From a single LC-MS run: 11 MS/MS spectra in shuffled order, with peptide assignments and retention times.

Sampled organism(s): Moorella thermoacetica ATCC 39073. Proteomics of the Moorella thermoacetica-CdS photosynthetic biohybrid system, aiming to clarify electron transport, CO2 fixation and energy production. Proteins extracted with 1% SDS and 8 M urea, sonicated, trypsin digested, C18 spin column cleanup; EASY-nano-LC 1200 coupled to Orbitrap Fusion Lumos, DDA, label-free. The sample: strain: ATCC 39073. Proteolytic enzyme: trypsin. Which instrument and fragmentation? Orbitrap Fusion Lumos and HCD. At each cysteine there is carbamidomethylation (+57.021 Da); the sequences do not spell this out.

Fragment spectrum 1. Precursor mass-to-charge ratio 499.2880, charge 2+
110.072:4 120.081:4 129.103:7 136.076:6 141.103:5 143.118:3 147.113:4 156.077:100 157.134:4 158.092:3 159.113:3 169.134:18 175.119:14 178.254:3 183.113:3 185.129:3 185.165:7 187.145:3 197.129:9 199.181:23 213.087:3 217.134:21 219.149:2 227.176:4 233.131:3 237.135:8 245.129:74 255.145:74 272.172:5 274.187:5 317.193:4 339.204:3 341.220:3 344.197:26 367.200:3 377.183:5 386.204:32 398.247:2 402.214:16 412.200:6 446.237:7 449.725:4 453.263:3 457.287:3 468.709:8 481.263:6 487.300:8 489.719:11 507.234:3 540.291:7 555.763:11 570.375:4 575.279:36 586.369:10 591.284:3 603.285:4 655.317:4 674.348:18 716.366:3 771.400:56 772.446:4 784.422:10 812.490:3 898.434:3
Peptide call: IIPVEEAAR
Match confidence: 0.99
Fragment annotation:
110.072 4 unknown
120.081 4 unknown
129.103 7 unknown
136.076 6 unknown
141.103 5 unknown
143.118 3 unknown
147.113 4 unknown
156.077 100 unknown
157.134 4 unknown
158.092 3 y1-NH3
159.113 3 unknown
169.134 18 unknown
175.119 14 y1
178.254 3 unknown
183.113 3 unknown
185.129 3 unknown
185.165 7 unknown
187.145 3 unknown
197.129 9 unknown
199.181 23 a2
213.087 3 unknown
217.134 21 unknown
219.149 2 unknown
227.176 4 b2
233.131 3 unknown
237.135 8 unknown
245.129 74 unknown
255.145 74 unknown
272.172 5 unknown
274.187 5 unknown
317.193 4 y3
339.204 3 unknown
341.220 3 unknown
344.197 26 unknown
367.200 3 unknown
377.183 5 unknown
386.204 32 y7++
398.247 2 unknown
402.214 16 unknown
412.200 6 unknown
446.237 7 y4
449.725 4 unknown
453.263 3 unknown
457.287 3 unknown
468.709 8 unknown
481.263 6 unknown
487.300 8 unknown
489.719 11 unknown
507.234 3 unknown
540.291 7 unknown
555.763 11 unknown
570.375 4 unknown
575.279 36 y5
586.369 10 unknown
591.284 3 unknown
603.285 4 unknown
655.317 4 unknown
674.348 18 y6
716.366 3 unknown
771.400 56 y7
772.446 4 unknown
784.422 10 unknown
812.490 3 unknown
898.434 3 unknown
Eluted at 29.7 min

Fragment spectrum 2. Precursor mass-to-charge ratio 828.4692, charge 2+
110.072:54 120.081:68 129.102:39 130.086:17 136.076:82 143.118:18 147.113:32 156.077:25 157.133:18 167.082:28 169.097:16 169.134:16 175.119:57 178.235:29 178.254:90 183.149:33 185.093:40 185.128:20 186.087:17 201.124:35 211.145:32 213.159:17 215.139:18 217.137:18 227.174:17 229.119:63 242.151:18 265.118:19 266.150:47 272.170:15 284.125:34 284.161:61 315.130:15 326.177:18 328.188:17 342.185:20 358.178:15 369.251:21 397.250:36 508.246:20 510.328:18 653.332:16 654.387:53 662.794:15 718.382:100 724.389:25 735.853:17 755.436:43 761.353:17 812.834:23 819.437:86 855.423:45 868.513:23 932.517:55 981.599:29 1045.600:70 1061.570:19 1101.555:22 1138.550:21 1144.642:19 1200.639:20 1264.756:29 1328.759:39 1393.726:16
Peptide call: IDVPSVLLTPIM(+15.99)VDK
Match confidence: 0.99
Fragment annotation:
110.072 54 unknown
120.081 68 unknown
129.102 39 y1-H2O
130.086 17 y1-NH3
136.076 82 unknown
143.118 18 unknown
147.113 32 y1
156.077 25 unknown
157.133 18 unknown
167.082 28 unknown
169.097 16 unknown
169.134 16 unknown
175.119 57 unknown
178.235 29 unknown
178.254 90 unknown
183.149 33 unknown
185.093 40 unknown
185.128 20 unknown
186.087 17 unknown
201.124 35 a2
211.145 32 unknown
213.159 17 unknown
215.139 18 unknown
217.137 18 unknown
227.174 17 unknown
229.119 63 b2
242.151 18 unknown
265.118 19 unknown
266.150 47 internal VPS-H2O
272.170 15 unknown
284.125 34 unknown
284.161 61 internal VPS
315.130 15 unknown
326.177 18 unknown
328.188 17 b3
342.185 20 unknown
358.178 15 internal PIM(+15.99)
369.251 21 unknown
397.250 36 internal PSVL
508.246 20 y4
510.328 18 internal PSVLL
653.332 16 unknown
654.387 53 y6-CH4SO
662.794 15 unknown
718.382 100 y6
724.389 25 unknown
735.853 17 unknown
755.436 43 y7-CH4SO
761.353 17 unknown
812.834 23 unknown
819.437 86 y7
855.423 45 unknown
868.513 23 y8-CH4SO
932.517 55 y8
981.599 29 y9-CH4SO
1045.600 70 y9
1061.570 19 unknown
1101.555 22 unknown
1138.550 21 unknown
1144.642 19 unknown
1200.639 20 unknown
1264.756 29 y12-CH4SO
1328.759 39 y12
1393.726 16 unknown
Eluted at 102.4 min

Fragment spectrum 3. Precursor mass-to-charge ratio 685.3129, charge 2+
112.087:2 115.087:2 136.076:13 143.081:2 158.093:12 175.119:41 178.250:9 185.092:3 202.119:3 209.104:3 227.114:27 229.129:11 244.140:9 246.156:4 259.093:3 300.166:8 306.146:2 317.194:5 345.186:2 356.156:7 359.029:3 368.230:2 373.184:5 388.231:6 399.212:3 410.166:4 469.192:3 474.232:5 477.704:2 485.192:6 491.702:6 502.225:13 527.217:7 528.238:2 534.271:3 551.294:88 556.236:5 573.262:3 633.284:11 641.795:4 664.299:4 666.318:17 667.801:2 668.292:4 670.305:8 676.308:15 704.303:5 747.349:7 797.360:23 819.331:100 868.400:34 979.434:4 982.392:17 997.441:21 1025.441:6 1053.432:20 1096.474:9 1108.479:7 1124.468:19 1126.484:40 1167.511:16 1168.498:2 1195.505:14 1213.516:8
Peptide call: SREEAMDYAAAR
Match confidence: 0.99
Fragment annotation:
112.087 2 R-NH3 immonium
115.087 2 internal AA-CO
136.076 13 Y immonium
143.081 2 internal AA
158.093 12 y1-NH3
175.119 41 y1
178.250 9 unknown
185.092 3 unknown
202.119 3 unknown
209.104 3 unknown
227.114 27 b2-NH3
229.129 11 y2-NH3
244.140 9 b2
246.156 4 y2
259.093 3 internal EE
300.166 8 y3-NH3
306.146 2 internal YAA
317.194 5 y3
345.186 2 a3
356.156 7 b3-NH3
359.029 3 unknown
368.230 2 unknown
373.184 5 b3
388.231 6 y4
399.212 3 unknown
410.166 4 b7++
469.192 3 unknown
474.232 5 a4
477.704 2 unknown
485.192 6 unknown
491.702 6 b8++
502.225 13 b4
527.217 7 b9++
528.238 2 unknown
534.271 3 y5-NH3
551.294 88 y5
556.236 5 b5-NH3
573.262 3 b5
633.284 11 y11-NH3++
641.795 4 y11++
664.299 4 unknown
666.318 17 y6
667.801 2 unknown
668.292 4 unknown
670.305 8 unknown
676.308 15 parent-H2O++
704.303 5 b6
747.349 7 unknown
797.360 23 y7
819.331 100 b7
868.400 34 y8
979.434 4 y9-H2O
982.392 17 b8
997.441 21 y9
1025.441 6 a9
1053.432 20 b9
1096.474 9 a10
1108.479 7 y10-H2O
1124.468 19 b10
1126.484 40 y10
1167.511 16 a11
1168.498 2 unknown
1195.505 14 b11
1213.516 8 unknown
Eluted at 21.9 min

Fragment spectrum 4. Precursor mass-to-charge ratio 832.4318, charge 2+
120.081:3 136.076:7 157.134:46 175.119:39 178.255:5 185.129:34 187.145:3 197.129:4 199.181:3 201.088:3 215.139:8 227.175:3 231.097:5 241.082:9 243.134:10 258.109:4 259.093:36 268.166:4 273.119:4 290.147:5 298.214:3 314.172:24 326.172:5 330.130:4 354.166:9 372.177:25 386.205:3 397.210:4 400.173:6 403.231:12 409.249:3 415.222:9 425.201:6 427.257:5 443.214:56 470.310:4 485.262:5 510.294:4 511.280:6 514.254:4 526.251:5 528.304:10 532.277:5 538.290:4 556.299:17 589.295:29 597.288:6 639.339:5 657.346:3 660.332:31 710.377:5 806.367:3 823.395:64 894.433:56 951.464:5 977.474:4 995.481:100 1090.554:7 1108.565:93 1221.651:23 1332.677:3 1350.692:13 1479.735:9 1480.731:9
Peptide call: AIEEILTAYAGEIDR
Match confidence: 0.99
Fragment annotation:
120.081 3 unknown
136.076 7 Y immonium
157.134 46 a2
175.119 39 y1
178.255 5 unknown
185.129 34 b2
187.145 3 internal LT-CO
197.129 4 internal LT-H2O
199.181 3 internal IL-CO
201.088 3 unknown
215.139 8 internal LT
227.175 3 internal IL
231.097 5 internal EE-CO
241.082 9 internal EE-H2O
243.134 10 internal IE
258.109 4 internal AGE
259.093 36 internal EE
268.166 4 unknown
273.119 4 y2-NH3
290.147 5 y2
298.214 3 unknown
314.172 24 b3
326.172 5 unknown
330.130 4 unknown
354.166 9 internal IEE-H2O
372.177 25 internal IEE
386.205 3 y3-NH3
397.210 4 unknown
400.173 6 unknown
403.231 12 y3
409.249 3 unknown
415.222 9 a4
425.201 6 b4-H2O
427.257 5 unknown
443.214 56 b4
470.310 4 unknown
485.262 5 internal IEEI
510.294 4 unknown
511.280 6 unknown
514.254 4 unknown
526.251 5 unknown
528.304 10 a5
532.277 5 y4
538.290 4 b5-H2O
556.299 17 b5
589.295 29 y5
597.288 6 unknown
639.339 5 unknown
657.346 3 unknown
660.332 31 y6
710.377 5 unknown
806.367 3 y7-NH3
823.395 64 y7
894.433 56 y8
951.464 5 unknown
977.474 4 y9-H2O
995.481 100 y9
1090.554 7 y10-H2O
1108.565 93 y10
1221.651 23 y11
1332.677 3 y12-H2O
1350.692 13 y12
1479.735 9 y13
1480.731 9 y13 13C
Eluted at 104.0 min

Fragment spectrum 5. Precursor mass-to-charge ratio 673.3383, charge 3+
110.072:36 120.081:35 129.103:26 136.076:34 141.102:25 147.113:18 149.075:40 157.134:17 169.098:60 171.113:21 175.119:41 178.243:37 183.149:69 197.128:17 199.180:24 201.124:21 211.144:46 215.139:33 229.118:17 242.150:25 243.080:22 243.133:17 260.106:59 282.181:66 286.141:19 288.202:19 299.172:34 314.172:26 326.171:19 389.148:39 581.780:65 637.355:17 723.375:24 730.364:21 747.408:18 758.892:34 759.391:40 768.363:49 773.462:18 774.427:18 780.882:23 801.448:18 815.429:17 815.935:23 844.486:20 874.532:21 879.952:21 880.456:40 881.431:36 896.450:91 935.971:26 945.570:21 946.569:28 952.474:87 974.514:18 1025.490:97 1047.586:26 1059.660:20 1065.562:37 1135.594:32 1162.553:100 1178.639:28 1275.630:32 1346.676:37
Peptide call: MQEIAVAIHEGAMAFLMR
Match confidence: 0.99
Fragment annotation:
110.072 36 H immonium
120.081 35 F immonium
129.103 26 unknown
136.076 34 unknown
141.102 25 unknown
147.113 18 unknown
149.075 40 unknown
157.134 17 unknown
169.098 60 unknown
171.113 21 unknown
175.119 41 y1
178.243 37 unknown
183.149 69 unknown
197.128 17 unknown
199.180 24 unknown
201.124 21 unknown
211.144 46 unknown
215.139 33 unknown
229.118 17 unknown
242.150 25 internal AVA
243.080 22 b2-NH3
243.133 17 unknown
260.106 59 b2
282.181 66 unknown
286.141 19 unknown
288.202 19 unknown
299.172 34 unknown
314.172 26 internal EIA
326.171 19 unknown
389.148 39 b3
581.780 65 y10++
637.355 17 y5
723.375 24 y13++
730.364 21 unknown
747.408 18 unknown
758.892 34 y14++
759.391 40 y14++ 13C
768.363 49 unknown
773.462 18 unknown
774.427 18 unknown
780.882 23 unknown
801.448 18 unknown
815.429 17 y15++
815.935 23 y15++ 13C
844.486 20 unknown
874.532 21 unknown
879.952 21 y16++
880.456 40 y16++ 13C
881.431 36 unknown
896.450 91 y8
935.971 26 unknown
945.570 21 unknown
946.569 28 unknown
952.474 87 unknown
974.514 18 unknown
1025.490 97 y9
1047.586 26 unknown
1059.660 20 unknown
1065.562 37 unknown
1135.594 32 unknown
1162.553 100 y10
1178.639 28 unknown
1275.630 32 y11
1346.676 37 y12
Eluted at 105.3 min

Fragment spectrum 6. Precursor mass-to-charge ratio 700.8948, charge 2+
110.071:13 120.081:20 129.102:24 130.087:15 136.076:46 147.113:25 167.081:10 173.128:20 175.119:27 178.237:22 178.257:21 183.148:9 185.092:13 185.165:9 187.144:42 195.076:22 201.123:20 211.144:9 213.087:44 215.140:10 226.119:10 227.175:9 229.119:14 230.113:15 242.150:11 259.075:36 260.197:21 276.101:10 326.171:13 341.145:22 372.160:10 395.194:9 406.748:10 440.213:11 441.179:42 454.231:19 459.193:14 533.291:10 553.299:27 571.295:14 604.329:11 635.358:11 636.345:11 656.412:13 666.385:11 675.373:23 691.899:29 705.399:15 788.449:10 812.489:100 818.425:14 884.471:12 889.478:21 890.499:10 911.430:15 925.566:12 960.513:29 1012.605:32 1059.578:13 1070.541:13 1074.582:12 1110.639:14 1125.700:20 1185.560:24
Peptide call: QM(+15.99)LSLPQDLVIK
Match confidence: 0.99
Fragment annotation:
110.071 13 unknown
120.081 20 unknown
129.102 24 y1-H2O
130.087 15 y1-NH3
136.076 46 unknown
147.113 25 y1
167.081 10 unknown
173.128 20 unknown
175.119 27 unknown
178.237 22 unknown
178.257 21 unknown
183.148 9 unknown
185.092 13 unknown
185.165 9 unknown
187.144 42 unknown
195.076 22 unknown
201.123 20 unknown
211.144 9 unknown
213.087 44 unknown
215.140 10 unknown
226.119 10 unknown
227.175 9 unknown
229.119 14 unknown
230.113 15 unknown
242.150 11 unknown
259.075 36 b2-NH3
260.197 21 y2
276.101 10 b2
326.171 13 unknown
341.145 22 internal PQD
372.160 10 b3-NH3
395.194 9 unknown
406.748 10 y7++
440.213 11 unknown
441.179 42 unknown
454.231 19 internal LPQD
459.193 14 b4-NH3
533.291 10 unknown
553.299 27 internal PQDLV
571.295 14 b5-H2O
604.329 11 unknown
635.358 11 unknown
636.345 11 unknown
656.412 13 unknown
666.385 11 internal PQDLVI
675.373 23 unknown
691.899 29 unknown
705.399 15 unknown
788.449 10 unknown
812.489 100 y7
818.425 14 unknown
884.471 12 unknown
889.478 21 unknown
890.499 10 unknown
911.430 15 b8-H2O
925.566 12 y8
960.513 29 unknown
1012.605 32 y9
1059.578 13 unknown
1070.541 13 unknown
1074.582 12 unknown
1110.639 14 unknown
1125.700 20 y10
1185.560 24 unknown
Eluted at 78.5 min

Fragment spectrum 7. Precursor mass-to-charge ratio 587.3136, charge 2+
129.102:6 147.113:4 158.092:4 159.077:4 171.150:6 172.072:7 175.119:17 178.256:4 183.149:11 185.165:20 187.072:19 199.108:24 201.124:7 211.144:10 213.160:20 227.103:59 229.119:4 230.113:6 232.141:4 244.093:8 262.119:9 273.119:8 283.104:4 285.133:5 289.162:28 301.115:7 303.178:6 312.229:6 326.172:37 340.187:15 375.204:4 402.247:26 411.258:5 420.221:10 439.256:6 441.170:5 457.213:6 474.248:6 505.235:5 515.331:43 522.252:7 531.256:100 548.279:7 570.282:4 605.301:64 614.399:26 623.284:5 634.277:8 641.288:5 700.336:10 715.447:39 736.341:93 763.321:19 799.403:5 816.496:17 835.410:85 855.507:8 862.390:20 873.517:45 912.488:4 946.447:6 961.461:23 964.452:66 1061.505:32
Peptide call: GGGEGTTVIIGGR
Match confidence: 0.99
Fragment annotation:
129.102 6 unknown
147.113 4 unknown
158.092 4 y1-NH3
159.077 4 unknown
171.150 6 unknown
172.072 7 b3
175.119 17 y1
178.256 4 unknown
183.149 11 unknown
185.165 20 unknown
187.072 19 unknown
199.108 24 unknown
201.124 7 unknown
211.144 10 unknown
213.160 20 unknown
227.103 59 unknown
229.119 4 unknown
230.113 6 unknown
232.141 4 y2
244.093 8 internal GGE
262.119 9 unknown
273.119 8 a4
283.104 4 b4-H2O
285.133 5 unknown
289.162 28 y3
301.115 7 b4
303.178 6 unknown
312.229 6 unknown
326.172 37 unknown
340.187 15 unknown
375.204 4 unknown
402.247 26 y4
411.258 5 unknown
420.221 10 unknown
439.256 6 unknown
441.170 5 b6-H2O
457.213 6 unknown
474.248 6 unknown
505.235 5 unknown
515.331 43 y5
522.252 7 unknown
531.256 100 unknown
548.279 7 unknown
570.282 4 unknown
605.301 64 unknown
614.399 26 y6
623.284 5 unknown
634.277 8 unknown
641.288 5 b8-H2O
700.336 10 unknown
715.447 39 y7
736.341 93 unknown
763.321 19 unknown
799.403 5 unknown
816.496 17 y8
835.410 85 unknown
855.507 8 y9-H2O
862.390 20 unknown
873.517 45 y9
912.488 4 unknown
946.447 6 unknown
961.461 23 unknown
964.452 66 unknown
1061.505 32 unknown
Likely interfering peptide: IPEVMGQSGTR, 2+, precursor 587.80. Ions: b2 211.144, b3 340.187, y4 420.221, b4 439.256, y5 548.279, y6 605.301, y7 736.341, y8 835.410, y9 964.452, y10 1061.505
Eluted at 30.6 min

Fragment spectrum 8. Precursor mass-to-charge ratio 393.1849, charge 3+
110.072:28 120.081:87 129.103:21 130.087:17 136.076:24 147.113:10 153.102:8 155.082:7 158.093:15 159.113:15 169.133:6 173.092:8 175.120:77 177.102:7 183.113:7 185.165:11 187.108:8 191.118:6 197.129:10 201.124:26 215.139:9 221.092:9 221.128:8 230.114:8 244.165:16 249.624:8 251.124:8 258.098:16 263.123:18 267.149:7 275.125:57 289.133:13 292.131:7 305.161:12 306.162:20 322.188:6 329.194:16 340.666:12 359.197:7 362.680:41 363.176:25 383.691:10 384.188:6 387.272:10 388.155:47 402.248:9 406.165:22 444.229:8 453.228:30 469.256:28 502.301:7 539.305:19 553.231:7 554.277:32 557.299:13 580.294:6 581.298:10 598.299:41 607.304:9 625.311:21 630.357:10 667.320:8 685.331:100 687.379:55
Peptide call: HHMFATFMR
Match confidence: 0.99
Fragment annotation:
110.072 28 H immonium
120.081 87 F immonium
129.103 21 unknown
130.087 17 unknown
136.076 24 unknown
147.113 10 unknown
153.102 8 unknown
155.082 7 unknown
158.093 15 y1-NH3
159.113 15 unknown
169.133 6 unknown
173.092 8 unknown
175.120 77 y1
177.102 7 unknown
183.113 7 unknown
185.165 11 unknown
187.108 8 unknown
191.118 6 unknown
197.129 10 unknown
201.124 26 unknown
215.139 9 unknown
221.092 9 unknown
221.128 8 unknown
230.114 8 unknown
244.165 16 unknown
249.624 8 unknown
251.124 8 unknown
258.098 16 unknown
263.123 18 unknown
267.149 7 unknown
275.125 57 b2
289.133 13 y2-NH3
292.131 7 unknown
305.161 12 unknown
306.162 20 y2
322.188 6 unknown
329.194 16 unknown
340.666 12 unknown
359.197 7 unknown
362.680 41 unknown
363.176 25 unknown
383.691 10 unknown
384.188 6 unknown
387.272 10 unknown
388.155 47 b3-H2O
402.248 9 unknown
406.165 22 b3
444.229 8 unknown
453.228 30 y3
469.256 28 unknown
502.301 7 unknown
539.305 19 unknown
553.231 7 b4
554.277 32 y4
557.299 13 unknown
580.294 6 unknown
581.298 10 unknown
598.299 41 unknown
607.304 9 y5-H2O
625.311 21 y5
630.357 10 unknown
667.320 8 unknown
685.331 100 unknown
687.379 55 unknown
Eluted at 39.9 min

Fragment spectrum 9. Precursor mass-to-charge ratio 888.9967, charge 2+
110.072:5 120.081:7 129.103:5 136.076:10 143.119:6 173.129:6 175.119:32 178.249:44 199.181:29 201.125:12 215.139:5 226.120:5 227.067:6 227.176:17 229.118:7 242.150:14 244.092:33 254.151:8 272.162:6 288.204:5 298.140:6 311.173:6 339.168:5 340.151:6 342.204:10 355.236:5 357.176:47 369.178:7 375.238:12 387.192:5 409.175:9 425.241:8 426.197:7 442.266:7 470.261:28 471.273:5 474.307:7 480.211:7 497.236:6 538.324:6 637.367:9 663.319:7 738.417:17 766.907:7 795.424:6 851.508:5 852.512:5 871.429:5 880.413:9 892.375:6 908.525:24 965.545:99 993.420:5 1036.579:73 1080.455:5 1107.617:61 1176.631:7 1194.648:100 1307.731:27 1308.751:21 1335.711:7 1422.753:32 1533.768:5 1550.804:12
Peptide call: ILQDLSAAGGITYVSLR
Match confidence: 0.99
Fragment annotation:
110.072 5 unknown
120.081 7 unknown
129.103 5 unknown
136.076 10 Y immonium
143.119 6 unknown
173.129 6 internal LS-CO
175.119 32 y1
178.249 44 unknown
199.181 29 a2
201.125 12 internal LS
215.139 5 internal IT
226.120 5 unknown
227.067 6 unknown
227.176 17 b2
229.118 7 internal DL
242.150 14 internal LQ
244.092 33 internal QD
254.151 8 internal LSA-H2O
272.162 6 internal LSA
288.204 5 y2
298.140 6 unknown
311.173 6 unknown
339.168 5 unknown
340.151 6 unknown
342.204 10 unknown
355.236 5 b3
357.176 47 internal LQD
369.178 7 unknown
375.238 12 y3
387.192 5 unknown
409.175 9 unknown
425.241 8 unknown
426.197 7 unknown
442.266 7 a4
470.261 28 b4
471.273 5 unknown
474.307 7 y4
480.211 7 unknown
497.236 6 unknown
538.324 6 unknown
637.367 9 y5
663.319 7 unknown
738.417 17 y6
766.907 7 y15-H2O++
795.424 6 b8-NH3
851.508 5 y7
852.512 5 y7 13C
871.429 5 unknown
880.413 9 unknown
892.375 6 unknown
908.525 24 y8
965.545 99 y9
993.420 5 unknown
1036.579 73 y10
1080.455 5 unknown
1107.617 61 y11
1176.631 7 y12-H2O
1194.648 100 y12
1307.731 27 y13
1308.751 21 unknown
1335.711 7 unknown
1422.753 32 y14
1533.768 5 unknown
1550.804 12 y15
Eluted at 89.6 min

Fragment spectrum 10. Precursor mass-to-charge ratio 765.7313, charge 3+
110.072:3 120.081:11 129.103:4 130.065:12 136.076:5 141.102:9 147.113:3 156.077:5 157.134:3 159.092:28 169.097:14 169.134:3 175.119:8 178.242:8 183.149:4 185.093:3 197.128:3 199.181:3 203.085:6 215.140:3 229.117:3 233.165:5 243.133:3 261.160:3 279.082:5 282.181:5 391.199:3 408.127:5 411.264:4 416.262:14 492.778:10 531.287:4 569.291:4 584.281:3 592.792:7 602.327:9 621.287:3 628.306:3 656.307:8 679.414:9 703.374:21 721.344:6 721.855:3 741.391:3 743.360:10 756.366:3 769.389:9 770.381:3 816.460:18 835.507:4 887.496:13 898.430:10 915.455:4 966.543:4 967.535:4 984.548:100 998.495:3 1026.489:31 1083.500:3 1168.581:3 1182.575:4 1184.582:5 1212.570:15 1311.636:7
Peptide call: FLEEHLEQWVPALTADIQR
Match confidence: 0.99
Fragment annotation:
110.072 3 H immonium
120.081 11 F immonium
129.103 4 unknown
130.065 12 unknown
136.076 5 unknown
141.102 9 internal PA-CO
147.113 3 unknown
156.077 5 unknown
157.134 3 unknown
159.092 28 W immonium
169.097 14 internal PA
169.134 3 internal VP-CO
175.119 8 y1
178.242 8 unknown
183.149 4 unknown
185.093 3 unknown
197.128 3 internal VP
199.181 3 unknown
203.085 6 unknown
215.140 3 internal LT
229.117 3 internal DI
233.165 5 a2
243.133 3 internal LE
261.160 3 b2
279.082 5 unknown
282.181 5 internal PAL
391.199 3 unknown
408.127 5 unknown
411.264 4 unknown
416.262 14 y3
492.778 10 y9++
531.287 4 y4
569.291 4 internal PALTAD
584.281 3 unknown
592.792 7 unknown
602.327 9 y5
621.287 3 unknown
628.306 3 a5
656.307 8 b5
679.414 9 unknown
703.374 21 y6
721.344 6 unknown
721.855 3 unknown
741.391 3 a6
743.360 10 unknown
756.366 3 unknown
769.389 9 b6
770.381 3 unknown
816.460 18 y7
835.507 4 unknown
887.496 13 y8
898.430 10 b7
915.455 4 unknown
966.543 4 y9-H2O
967.535 4 unknown
984.548 100 y9
998.495 3 a8
1026.489 31 b8
1083.500 3 unknown
1168.581 3 unknown
1182.575 4 unknown
1184.582 5 a9
1212.570 15 b9
1311.636 7 b10
Eluted at 104.0 min

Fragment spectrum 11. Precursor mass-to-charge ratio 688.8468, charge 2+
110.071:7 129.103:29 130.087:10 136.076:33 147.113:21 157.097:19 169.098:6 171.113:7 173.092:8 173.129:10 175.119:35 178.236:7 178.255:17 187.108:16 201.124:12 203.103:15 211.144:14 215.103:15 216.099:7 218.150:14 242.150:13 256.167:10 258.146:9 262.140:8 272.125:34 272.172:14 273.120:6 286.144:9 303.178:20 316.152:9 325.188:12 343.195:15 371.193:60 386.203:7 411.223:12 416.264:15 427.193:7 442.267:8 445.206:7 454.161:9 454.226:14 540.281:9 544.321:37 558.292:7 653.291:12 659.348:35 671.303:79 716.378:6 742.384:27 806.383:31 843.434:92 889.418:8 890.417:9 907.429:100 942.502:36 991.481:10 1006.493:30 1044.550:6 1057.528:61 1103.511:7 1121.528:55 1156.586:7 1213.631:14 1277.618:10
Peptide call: VGVDVTM(+15.99)DQLQR
Match confidence: 0.99
Fragment annotation:
110.071 7 unknown
129.103 29 a2
130.087 10 unknown
136.076 33 unknown
147.113 21 unknown
157.097 19 b2
169.098 6 unknown
171.113 7 unknown
173.092 8 unknown
173.129 10 internal VT-CO
175.119 35 y1
178.236 7 unknown
178.255 17 unknown
187.108 16 internal VD-CO
201.124 12 internal VT
203.103 15 unknown
211.144 14 unknown
215.103 15 internal VD
216.099 7 unknown
218.150 14 unknown
242.150 13 internal QL
256.167 10 b3
258.146 9 unknown
262.140 8 unknown
272.125 34 internal GVD
272.172 14 unknown
273.120 6 unknown
286.144 9 unknown
303.178 20 y2
316.152 9 internal DVT
325.188 12 unknown
343.195 15 a4
371.193 60 b4
386.203 7 unknown
411.223 12 unknown
416.264 15 y3
427.193 7 unknown
442.267 8 unknown
445.206 7 unknown
454.161 9 unknown
454.226 14 unknown
540.281 9 unknown
544.321 37 y4
558.292 7 unknown
653.291 12 unknown
659.348 35 y5
671.303 79 unknown
716.378 6 unknown
742.384 27 y6-CH4SO
806.383 31 y6
843.434 92 y7-CH4SO
889.418 8 y7-H2O
890.417 9 y7-H2O 13C
907.429 100 y7
942.502 36 y8-CH4SO
991.481 10 unknown
1006.493 30 y8
1044.550 6 unknown
1057.528 61 y9-CH4SO
1103.511 7 y9-H2O
1121.528 55 y9
1156.586 7 unknown
1213.631 14 unknown
1277.618 10 y11
Eluted at 41.7 min